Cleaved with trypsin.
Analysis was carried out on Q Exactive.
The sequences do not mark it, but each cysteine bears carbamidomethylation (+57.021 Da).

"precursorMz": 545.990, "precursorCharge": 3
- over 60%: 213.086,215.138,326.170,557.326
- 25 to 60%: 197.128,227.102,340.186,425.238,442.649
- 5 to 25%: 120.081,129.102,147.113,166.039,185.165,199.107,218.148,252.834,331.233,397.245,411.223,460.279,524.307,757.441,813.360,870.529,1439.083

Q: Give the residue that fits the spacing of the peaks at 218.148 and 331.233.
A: The spacing comes out at 113.085. That corresponds to leucine or isoleucine (L/I), residue mass 113.084.

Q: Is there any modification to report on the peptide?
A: No modification to report.

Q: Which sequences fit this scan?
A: EIPDLVVLSIPEIAK - 99%

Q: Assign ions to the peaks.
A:
y1-H2O 129.102
y1 147.113
a2 215.138
y2 218.148
internal IPD 326.170
y3 331.233
b3 340.186
internal PEIA 411.223
internal PDLV 425.238
y4 460.279
internal PDLVV 524.307
y5 557.326
y7 757.441
y8 870.529

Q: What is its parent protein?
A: Flagellar biosynthesis protein FlhA (flhA, A0AA87TEL3, Treponema medium), residues 670 to 684.

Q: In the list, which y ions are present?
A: y1, y2, y3, y4, y5, y7 and y8.

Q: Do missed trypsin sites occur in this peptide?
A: None present.

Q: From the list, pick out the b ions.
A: b3.